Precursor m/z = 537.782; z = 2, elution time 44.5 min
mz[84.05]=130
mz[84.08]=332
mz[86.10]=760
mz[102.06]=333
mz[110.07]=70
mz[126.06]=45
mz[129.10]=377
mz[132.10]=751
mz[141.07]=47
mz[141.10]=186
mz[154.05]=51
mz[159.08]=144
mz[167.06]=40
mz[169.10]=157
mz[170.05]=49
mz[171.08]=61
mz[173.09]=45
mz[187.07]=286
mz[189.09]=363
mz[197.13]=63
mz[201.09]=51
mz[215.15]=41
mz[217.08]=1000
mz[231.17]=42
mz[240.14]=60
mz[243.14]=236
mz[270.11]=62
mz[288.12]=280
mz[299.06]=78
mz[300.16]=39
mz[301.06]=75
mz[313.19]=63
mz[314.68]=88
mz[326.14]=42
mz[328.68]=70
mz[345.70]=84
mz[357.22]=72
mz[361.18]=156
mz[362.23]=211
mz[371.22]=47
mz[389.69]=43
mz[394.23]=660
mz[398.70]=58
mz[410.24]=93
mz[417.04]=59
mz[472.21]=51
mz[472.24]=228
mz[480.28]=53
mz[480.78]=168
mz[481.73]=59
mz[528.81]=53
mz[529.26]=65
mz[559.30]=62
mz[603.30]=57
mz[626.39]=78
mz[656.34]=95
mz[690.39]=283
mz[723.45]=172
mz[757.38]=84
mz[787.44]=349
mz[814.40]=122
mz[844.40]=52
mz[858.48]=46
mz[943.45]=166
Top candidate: SEAPPSKM(+15.99)VL
Probability correct: 99%
Alternatives: none found
Molecular formula: C46H79N11O16S
Monoisotopic mass: 1073.5427 Da
Measured neutral mass: 1073.549 Da
Residues whose order the peaks leave open: S1-E2, P5-M8
Peak labels:
132.10	y1 +L
231.17	y2 +V
690.39	y6
345.70	y6++
787.44	y7 +P
394.23	y7++
858.48	y8 +A
217.08	b2 +SE
288.12	b3 +A
844.40	b8
626.39	y6-CH4SO
723.45	y7-CH4SO
362.23	y7-CH4SO++
270.11	b3-H2O
189.09	a2
529.26	p-NH3++
141.10	int. AP-CO
169.10	int. AP
173.09	int. EA-CO
201.09	int. EA
313.19	int. PSK
410.24	int. PPSK
559.30	int. PSKM(+15.99)V
84.05	E-H2O immonium
84.08	K-NH3 immonium
86.10	L/I immonium
102.06	E immonium

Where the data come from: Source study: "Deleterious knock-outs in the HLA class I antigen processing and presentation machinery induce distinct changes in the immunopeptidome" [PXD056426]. Sampled organism(s): Homo sapiens. HLA-I complexes immunoprecipitated with cross-linked W6/32 antibody from 10^8 cells, C18 desalting, iRT spike-in; Easy-nLC 1200 with 450 mm C18 column, 120 min gradient, Q Exactive HF-X, DDA Top20 and DIA. Conditions of this sample: strain: HAP1; material: cultured cells; extract: HLA class I immunopeptides (W6/32 immunoprecipitation). No protease was used to prepare these peptides. Fragmentation was carried out by HCD.